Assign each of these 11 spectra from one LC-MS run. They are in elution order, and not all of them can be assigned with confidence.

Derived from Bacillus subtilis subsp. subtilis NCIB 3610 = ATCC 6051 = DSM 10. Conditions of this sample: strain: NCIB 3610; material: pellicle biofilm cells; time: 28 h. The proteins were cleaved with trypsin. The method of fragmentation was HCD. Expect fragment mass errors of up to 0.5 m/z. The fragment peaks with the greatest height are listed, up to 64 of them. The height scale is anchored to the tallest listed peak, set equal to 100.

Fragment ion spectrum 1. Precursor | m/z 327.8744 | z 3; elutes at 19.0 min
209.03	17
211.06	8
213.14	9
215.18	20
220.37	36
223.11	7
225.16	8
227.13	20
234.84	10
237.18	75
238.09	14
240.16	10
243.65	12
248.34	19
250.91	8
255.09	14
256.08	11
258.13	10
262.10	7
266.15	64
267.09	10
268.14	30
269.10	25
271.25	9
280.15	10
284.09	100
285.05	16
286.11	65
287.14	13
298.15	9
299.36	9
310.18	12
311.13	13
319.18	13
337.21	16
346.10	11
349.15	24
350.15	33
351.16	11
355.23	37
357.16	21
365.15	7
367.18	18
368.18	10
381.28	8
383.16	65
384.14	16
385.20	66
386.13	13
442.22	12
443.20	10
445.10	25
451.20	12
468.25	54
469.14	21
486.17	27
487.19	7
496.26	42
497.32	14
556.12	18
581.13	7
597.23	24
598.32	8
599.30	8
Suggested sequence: K[+70.0419]SVTLVHK
Conf.: 90%
Lower-ranked matches: -
Protein's organism: Bacillus subtilis; Residues whose order the peaks leave open: H7-K8
Ion assignments:
y(2) +HK: 284.09
y(3) +V: 383.16
y(4) +L: 496.26
y(5) +T: 597.23
y(7)+++ +SV: 262.10
b(2) +K[+70.0419]S: 286.11
b(3) +V: 385.20
b(4) +T: 486.17
b(4)++: 243.65
b(5) +L: 599.30
b(6)++ +V: 350.15
y(2)-H2O: 266.15
y(3)-H2O: 365.15
b(2)-H2O: 268.14
b(3)-H2O: 367.18
a(2): 258.13
a(3): 357.16
y(3) 13C: 384.14
b(3) 13C: 386.13
b(4) 13C: 487.19
y(4) 13C: 497.32
y(5) 13C: 598.32

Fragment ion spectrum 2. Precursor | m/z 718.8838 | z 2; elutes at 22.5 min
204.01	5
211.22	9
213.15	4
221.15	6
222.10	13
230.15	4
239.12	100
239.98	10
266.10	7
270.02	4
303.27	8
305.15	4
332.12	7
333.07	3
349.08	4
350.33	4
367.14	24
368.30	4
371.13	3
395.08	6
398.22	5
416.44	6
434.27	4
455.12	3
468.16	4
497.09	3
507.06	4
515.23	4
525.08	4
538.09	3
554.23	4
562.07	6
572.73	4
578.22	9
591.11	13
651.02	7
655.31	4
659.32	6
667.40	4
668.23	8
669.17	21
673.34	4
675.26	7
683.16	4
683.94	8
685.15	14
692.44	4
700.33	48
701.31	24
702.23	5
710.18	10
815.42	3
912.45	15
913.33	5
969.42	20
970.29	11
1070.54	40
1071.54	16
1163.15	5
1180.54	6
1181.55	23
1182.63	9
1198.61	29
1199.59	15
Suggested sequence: THQTGPDGQVIKR
Conf.: 99%
Lower-ranked matches: -
Protein's organism: Bacillus subtilis; Residues whose order the peaks leave open: T1-H2, G8-Q9, V10-I11, K12-R13
Ion assignments:
y(2) +KR: 303.27
y(4) +VI: 515.23
y(6) +GQ: 700.33
y(7) +D: 815.42
y(8) +P: 912.45
y(9) +G: 969.42
y(10) +T: 1070.54
y(11) +Q: 1198.61
b(2) +TH: 239.12
b(3) +Q: 367.14
b(4) +T: 468.16
b(5) +G: 525.08
y(3)-H2O: 398.22
y(11)-H2O: 1180.54
y(11)-NH3: 1181.55
b(2)-H2O: 221.15
b(3)-H2O: 349.08
a(2): 211.22
b(3) 13C: 368.30
y(6) 13C: 701.31
y(8) 13C: 913.33
y(9) 13C: 970.29
y(10) 13C: 1071.54
y(11)-NH3 13C: 1182.63
y(11) 13C: 1199.59

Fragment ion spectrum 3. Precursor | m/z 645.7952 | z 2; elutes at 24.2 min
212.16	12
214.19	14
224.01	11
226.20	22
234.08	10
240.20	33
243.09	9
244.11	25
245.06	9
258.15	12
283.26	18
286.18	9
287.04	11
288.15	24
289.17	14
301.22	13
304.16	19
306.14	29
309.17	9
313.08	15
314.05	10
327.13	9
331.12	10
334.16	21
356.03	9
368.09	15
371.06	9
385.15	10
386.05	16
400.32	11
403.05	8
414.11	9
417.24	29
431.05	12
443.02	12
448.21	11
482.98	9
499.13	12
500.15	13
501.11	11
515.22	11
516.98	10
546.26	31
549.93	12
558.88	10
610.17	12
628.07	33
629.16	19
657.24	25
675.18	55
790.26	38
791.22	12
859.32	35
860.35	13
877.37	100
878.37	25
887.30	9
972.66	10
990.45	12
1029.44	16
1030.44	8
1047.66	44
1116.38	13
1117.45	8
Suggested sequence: SSS[-18.0106]GLSDEEIER
Conf.: 40%
Lower-ranked matches: S[-18.0106]SSGLSDEEIER (20%); SS[-18.0106]SGLSDEEIER (20%); something else (20%)
The doubt is over which residue is modified.
Ion assignments for the first candidate:
y(2) +ER: 304.16
y(3) +I: 417.24
y(4) +E: 546.26
y(5) +E: 675.18
y(6) +D: 790.26
y(7) +S: 877.37
y(8) +L: 990.45
y(9) +G: 1047.66
y(10)++ +S[-18.0106]: 558.88
b(3) +SSS[-18.0106]: 244.11
b(4) +G: 301.22
b(5) +L: 414.11
y(2)-H2O: 286.18
y(9)-H2O: 1029.44
b(11) or y(10): 1116.38
y(6) 13C: 791.22
y(7) 13C: 878.37

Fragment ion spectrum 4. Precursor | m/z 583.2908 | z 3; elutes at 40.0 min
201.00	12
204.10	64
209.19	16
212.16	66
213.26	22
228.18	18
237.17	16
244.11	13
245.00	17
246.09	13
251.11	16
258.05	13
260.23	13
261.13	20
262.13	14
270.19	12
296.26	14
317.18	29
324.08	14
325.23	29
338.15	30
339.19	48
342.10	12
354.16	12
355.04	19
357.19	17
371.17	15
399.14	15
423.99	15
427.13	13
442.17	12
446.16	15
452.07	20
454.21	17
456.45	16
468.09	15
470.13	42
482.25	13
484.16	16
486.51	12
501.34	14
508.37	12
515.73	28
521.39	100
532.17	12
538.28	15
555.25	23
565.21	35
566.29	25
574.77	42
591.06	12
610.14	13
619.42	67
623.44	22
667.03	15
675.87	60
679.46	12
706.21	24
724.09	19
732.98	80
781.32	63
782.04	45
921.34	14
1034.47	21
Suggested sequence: no confident match

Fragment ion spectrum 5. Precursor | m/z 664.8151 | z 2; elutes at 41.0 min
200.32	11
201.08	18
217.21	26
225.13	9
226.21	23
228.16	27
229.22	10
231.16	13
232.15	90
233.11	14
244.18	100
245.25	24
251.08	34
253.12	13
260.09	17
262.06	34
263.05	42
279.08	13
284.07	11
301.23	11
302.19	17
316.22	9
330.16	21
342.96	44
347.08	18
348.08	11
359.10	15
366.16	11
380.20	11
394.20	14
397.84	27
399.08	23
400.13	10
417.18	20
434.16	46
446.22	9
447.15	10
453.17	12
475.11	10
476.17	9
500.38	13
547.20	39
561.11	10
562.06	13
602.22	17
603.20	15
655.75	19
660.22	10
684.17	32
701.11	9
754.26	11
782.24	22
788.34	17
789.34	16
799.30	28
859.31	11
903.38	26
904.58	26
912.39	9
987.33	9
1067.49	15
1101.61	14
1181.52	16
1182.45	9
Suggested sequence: FN[+0.9840]YDSVMQVPK
Conf.: 75%
Lower-ranked matches: FNYDSVMQ[+0.9840]VPK (15%)
The doubt is over which residue is modified.
Protein's organism: Bacillus subtilis
Ion assignments for the first candidate:
y(2) +PK: 244.18
y(5) +MQV: 602.22
y(7) +SV: 788.34
y(8) +D: 903.38
y(10) +N[+0.9840]Y: 1181.52
b(2) +FN[+0.9840]: 263.05
y(4)-H2O: 453.17
prec-H2O++: 655.75

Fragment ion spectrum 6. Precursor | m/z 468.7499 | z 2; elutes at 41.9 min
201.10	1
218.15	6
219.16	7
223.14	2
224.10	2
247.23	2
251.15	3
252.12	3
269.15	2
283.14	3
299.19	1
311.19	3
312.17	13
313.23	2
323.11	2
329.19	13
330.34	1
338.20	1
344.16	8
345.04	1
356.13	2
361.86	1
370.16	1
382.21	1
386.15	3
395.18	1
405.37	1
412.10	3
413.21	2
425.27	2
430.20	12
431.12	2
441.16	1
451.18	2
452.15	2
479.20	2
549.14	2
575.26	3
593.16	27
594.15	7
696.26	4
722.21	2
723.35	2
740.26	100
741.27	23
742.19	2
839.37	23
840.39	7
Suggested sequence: PVFYTPGR
Conf.: 99%
Lower-ranked matches: -
Protein's organism: Bacillus subtilis; Residues whose order the peaks leave open: P6-R8
Ion assignments:
y(3) +PGR: 329.19
y(4) +T: 430.20
y(5) +Y: 593.16
y(6) +F: 740.26
y(7) +V: 839.37
b(3) +PVF: 344.16
y(3)-H2O: 311.19
y(3)-NH3: 312.17
y(4)-H2O: 412.10
y(5)-H2O: 575.26
y(4) 13C: 431.12
y(5) 13C: 594.15
y(6) 13C: 741.27
y(7) 13C: 840.39

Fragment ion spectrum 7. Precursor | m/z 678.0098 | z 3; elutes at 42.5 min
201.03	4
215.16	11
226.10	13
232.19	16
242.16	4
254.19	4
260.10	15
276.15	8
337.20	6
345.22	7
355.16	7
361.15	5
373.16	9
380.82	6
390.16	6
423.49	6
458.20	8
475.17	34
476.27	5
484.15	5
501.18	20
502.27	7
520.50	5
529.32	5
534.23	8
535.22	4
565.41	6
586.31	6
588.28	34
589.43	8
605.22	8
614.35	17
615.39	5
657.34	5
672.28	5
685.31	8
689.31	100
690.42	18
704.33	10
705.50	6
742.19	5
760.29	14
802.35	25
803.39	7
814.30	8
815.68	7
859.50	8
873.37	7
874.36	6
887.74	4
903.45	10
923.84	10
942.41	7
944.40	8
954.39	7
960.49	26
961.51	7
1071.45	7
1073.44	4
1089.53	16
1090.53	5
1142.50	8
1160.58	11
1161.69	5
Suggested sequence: M[+15.9949]KPGAFQ[-17.0265]IAEGTITINEGR
Conf.: 65%
Lower-ranked matches: something else (35%)
Ion assignments:
y(2) +GR: 232.19
y(3) +E: 361.15
y(4) +N: 475.17
y(5) +I: 588.28
y(6) +T: 689.31
y(8) +TI: 903.45
y(9) +G: 960.49
y(10) +E: 1089.53
y(11) +A: 1160.58
b(2) +M[+15.9949]K: 276.15
b(3) +P: 373.16
b(5) +GA: 501.18
b(11)++: 565.41
y(2)-NH3: 215.16
y(4)-NH3: 458.20
b(3)-H2O: 355.16
b(5)-NH3: 484.15
y(7) or y(15)++: 802.35
y(4) 13C: 476.27
b(5) 13C: 502.27
y(5) 13C: 589.43
y(6) 13C: 690.42
y(9) 13C: 961.51
y(10) 13C: 1090.53
y(11) 13C: 1161.69

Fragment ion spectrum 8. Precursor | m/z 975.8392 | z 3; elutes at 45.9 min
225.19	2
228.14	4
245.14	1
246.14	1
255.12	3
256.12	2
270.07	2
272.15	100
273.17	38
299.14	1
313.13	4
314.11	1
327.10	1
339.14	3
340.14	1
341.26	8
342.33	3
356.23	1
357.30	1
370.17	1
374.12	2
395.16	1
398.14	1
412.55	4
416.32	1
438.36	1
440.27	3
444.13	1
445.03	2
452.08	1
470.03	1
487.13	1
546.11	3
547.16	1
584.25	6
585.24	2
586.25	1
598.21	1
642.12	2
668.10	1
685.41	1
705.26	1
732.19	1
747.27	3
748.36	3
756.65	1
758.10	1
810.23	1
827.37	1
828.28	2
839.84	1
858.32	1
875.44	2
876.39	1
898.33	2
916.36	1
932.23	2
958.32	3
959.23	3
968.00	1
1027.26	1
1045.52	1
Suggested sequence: AVGLVPDQQESAAAQGTEQAVQYPLQVK
Conf.: 90%
Lower-ranked matches: -
Protein's organism: Bacillus subtilis; Residues whose order the peaks leave open: A1-L4, P6-Q22, P24-K28
Ion assignments:
y(5): 584.25
y(6) +Y: 747.27
b(4): 341.26
b(5) +V: 440.27
a(4): 313.13
y(5) 13C: 585.24

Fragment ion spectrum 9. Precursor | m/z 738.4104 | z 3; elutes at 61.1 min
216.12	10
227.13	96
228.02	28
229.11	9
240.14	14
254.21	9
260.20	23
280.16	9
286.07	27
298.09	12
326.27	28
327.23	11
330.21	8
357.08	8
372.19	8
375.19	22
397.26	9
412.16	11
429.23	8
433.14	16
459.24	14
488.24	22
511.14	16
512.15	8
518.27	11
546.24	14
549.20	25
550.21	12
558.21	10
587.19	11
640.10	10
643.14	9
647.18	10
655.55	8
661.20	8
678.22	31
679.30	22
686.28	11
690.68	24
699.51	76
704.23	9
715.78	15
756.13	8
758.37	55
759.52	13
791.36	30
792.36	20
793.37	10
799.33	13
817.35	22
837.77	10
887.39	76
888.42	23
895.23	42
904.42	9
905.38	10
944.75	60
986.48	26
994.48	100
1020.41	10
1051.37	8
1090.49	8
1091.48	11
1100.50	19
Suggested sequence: ILVVDDEKPIADILEFN[+0.9840]LR
Conf.: 90%
Lower-ranked matches: -
Protein's organism: Bacillus subtilis; Residues whose order the peaks leave open: D6-I10, I13-R19
Ion assignments:
y(7): 905.38
y(8) +D: 1020.41
y(9) +A: 1091.48
y(9)++: 546.24
y(14)++: 837.77
y(15)++ +D: 895.23
y(16)++ +V: 944.75
y(17)++ +V: 994.48
b(2) +IL: 227.13
b(3) +V: 326.27
y(5)-H2O: 661.20
a(7): 756.13

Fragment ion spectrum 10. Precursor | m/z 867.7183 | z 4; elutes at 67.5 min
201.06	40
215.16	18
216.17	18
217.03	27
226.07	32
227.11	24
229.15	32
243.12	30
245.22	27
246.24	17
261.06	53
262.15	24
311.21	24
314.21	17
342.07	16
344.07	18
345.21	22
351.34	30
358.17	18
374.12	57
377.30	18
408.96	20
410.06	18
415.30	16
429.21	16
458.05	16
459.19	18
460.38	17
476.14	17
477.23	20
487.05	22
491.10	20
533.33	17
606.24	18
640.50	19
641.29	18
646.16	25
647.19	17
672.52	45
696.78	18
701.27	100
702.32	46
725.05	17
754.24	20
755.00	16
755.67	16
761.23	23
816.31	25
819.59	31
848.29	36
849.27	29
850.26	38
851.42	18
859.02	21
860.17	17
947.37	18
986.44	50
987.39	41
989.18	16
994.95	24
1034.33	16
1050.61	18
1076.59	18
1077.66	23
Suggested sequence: LM[+15.9949]LIQAFLSKPDMYVIDEPFIGLDPISTKR isolated at M+1
Conf.: 80%
Lower-ranked matches: LMLIQAFLSKPDM[+15.9949]YVIDEPFIGLDPISTKR isolated at M+1 (5%)
The doubt is over which residue is modified.
Protein's organism: Bacillus subtilis
Ion assignments for the first candidate:
y(4): 491.10
y(6) +PI: 701.27
y(6)++: 351.34
y(7) +D: 816.31
y(9) +GL: 986.44
y(12)++ +PFI: 672.52
b(2) +LM[+15.9949]: 261.06
b(3) +L: 374.12
a(4): 459.19
y(6) 13C: 702.32

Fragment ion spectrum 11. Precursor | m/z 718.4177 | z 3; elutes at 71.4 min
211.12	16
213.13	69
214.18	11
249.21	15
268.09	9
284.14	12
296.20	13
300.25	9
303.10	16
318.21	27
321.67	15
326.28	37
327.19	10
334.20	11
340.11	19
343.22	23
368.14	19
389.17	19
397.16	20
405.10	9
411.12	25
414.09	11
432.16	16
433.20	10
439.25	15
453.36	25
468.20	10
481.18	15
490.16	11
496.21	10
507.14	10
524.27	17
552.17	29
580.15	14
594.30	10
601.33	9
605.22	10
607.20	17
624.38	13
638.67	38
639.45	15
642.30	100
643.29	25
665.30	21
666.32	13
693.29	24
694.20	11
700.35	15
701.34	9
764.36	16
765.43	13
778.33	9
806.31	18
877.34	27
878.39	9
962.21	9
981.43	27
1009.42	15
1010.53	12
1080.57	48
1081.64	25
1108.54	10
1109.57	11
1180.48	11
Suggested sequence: LVIYGFLAPVVN[-17.0265]ELPIEGVK
Conf.: 70%
Lower-ranked matches: something else (30%)
Ion assignments:
y(3) +GVK: 303.10
y(4) +E: 432.16
y(6) +PI: 642.30
y(6)++: 321.67
y(9) +N[-17.0265]EL: 981.43
y(10) +V: 1080.57
y(12)++ +PV: 638.67
b(2) +LV: 213.13
b(3) +I: 326.28
b(6) +YGF: 693.29
b(7) +L: 806.31
b(8) +A: 877.34
b(13)++: 700.35
a(6) or y(13)-H2O++: 665.30
y(6) 13C: 643.29
b(6) 13C: 694.20
b(8) 13C: 878.39
y(10) 13C: 1081.64